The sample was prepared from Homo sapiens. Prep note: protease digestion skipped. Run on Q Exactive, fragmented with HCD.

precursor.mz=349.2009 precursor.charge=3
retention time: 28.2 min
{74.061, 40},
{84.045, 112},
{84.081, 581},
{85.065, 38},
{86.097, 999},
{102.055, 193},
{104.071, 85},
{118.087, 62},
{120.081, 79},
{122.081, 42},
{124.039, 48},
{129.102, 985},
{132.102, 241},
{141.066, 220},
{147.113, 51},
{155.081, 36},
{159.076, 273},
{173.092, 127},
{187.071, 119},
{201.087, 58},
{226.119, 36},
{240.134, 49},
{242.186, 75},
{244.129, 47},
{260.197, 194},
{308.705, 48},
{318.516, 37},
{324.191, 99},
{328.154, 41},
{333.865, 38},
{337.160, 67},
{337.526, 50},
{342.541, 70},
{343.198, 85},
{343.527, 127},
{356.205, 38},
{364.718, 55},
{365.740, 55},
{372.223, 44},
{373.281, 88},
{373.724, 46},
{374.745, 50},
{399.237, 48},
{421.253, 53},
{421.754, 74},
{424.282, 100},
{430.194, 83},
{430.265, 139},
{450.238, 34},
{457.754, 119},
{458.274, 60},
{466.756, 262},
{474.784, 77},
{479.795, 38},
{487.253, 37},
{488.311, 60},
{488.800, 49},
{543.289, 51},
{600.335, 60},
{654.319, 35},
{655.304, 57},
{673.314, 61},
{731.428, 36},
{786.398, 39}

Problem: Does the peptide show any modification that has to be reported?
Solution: Modifications to report: none.

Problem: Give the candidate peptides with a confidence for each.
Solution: GEKDKDLKL
Confidence: confident, 99%

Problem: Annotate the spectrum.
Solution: 132.102 is y1, 260.197 is y2, 373.281 is y3, 488.311 is y4, 308.705 is y5 2+, 731.428 is y6, 430.265 is y7 2+, 187.071 is b2, 430.194 is b4, 673.314 is b6, 337.160 is b6 2+, 786.398 is b7, 457.754 is b8 2+, 242.186 is y2-H2O, 421.754 is y7-NH3 2+, 655.304 is b6-H2O, 328.154 is b6-H2O 2+, 159.076 is a2, 343.198 is prec-H2O 3+, 343.527 is prec-NH3 3+, 244.129 is KD internal, 372.223 is KDK internal, 487.253 is KDKD internal, 84.045 is immonium E-H2O, 84.081 is immonium K-NH3, 86.097 is immonium L/I, 102.055 is immonium E

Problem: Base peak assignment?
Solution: The peak at m/z 86.097 belongs to immonium L/I, i.e. the immonium ion of leucine or isoleucine.

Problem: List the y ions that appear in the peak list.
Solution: y1, y2, y3, y4, y5, y6 and y7.

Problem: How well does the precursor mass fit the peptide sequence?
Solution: That is an error of -0.6 ppm, since the calculated m/z is 349.2011.

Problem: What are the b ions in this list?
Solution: b2, b4, b6, b7 and b8.